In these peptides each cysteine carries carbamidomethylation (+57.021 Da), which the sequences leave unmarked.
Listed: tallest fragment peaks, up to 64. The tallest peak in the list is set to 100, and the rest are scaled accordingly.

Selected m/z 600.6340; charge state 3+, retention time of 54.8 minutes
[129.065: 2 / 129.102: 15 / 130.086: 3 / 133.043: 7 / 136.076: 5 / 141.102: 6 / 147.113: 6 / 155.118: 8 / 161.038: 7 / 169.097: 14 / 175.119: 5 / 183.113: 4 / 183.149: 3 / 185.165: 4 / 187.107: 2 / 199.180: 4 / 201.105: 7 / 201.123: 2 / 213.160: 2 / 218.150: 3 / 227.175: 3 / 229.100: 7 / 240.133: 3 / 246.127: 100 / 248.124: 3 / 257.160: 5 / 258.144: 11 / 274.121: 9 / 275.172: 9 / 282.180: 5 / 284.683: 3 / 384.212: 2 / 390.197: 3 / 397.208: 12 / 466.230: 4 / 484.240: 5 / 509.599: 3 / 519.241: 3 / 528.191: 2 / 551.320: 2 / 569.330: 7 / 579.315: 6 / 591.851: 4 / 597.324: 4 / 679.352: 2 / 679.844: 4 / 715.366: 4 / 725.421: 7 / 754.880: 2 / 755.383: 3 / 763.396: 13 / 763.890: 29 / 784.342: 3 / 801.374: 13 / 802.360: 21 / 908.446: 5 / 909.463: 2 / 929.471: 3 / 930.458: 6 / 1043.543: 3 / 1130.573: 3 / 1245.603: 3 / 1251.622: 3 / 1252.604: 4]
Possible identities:
1. CIPALDSLKPAN[+0.9840]EDQK: probable
Calculated monoisotopic mass: 1798.8771 Da
Mass error: +1.7 ppm
Intensity explained: 68%
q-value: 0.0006
Marked peaks: y(1)-H2O+ (129.102), y(1)-NH3+ (130.086), a(1)+ (133.043), internal PA-CO (141.102), y(1)+ (147.113), internal PA (169.097), internal SL-H2O (183.113), internal SL (201.123), a(2)+ (246.127), y(2)-H2O+ (257.160), y(2)-NH3+ (258.144), b(2)+ (274.121), y(2)+ (275.172), internal IPA (282.180), y(3)+ (390.197), internal PALD (397.208), internal PALDS (484.240), y(14)+++ (509.599), y(4)+ (519.241), internal PAN[+0.9840]ED (528.191), internal PALDSL (597.324), y(12)++ (679.844), y(13)++ (715.366), y(14)-H2O++ (754.880), y(14)-NH3++ (755.383), y(14)++ (763.890), y(7)-H2O+ (784.342), y(7)+ (802.360), y(8)+ (930.458), y(9)+ (1043.543), y(10)+ (1130.573), y(11)+ (1245.603)

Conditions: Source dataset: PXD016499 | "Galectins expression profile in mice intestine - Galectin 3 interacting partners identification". The sample derives from Mus musculus. The sample: strain: C57BL/6; material: jejunum enterocytes. Protein cleavage by trypsin. Fragmentation used: HCD.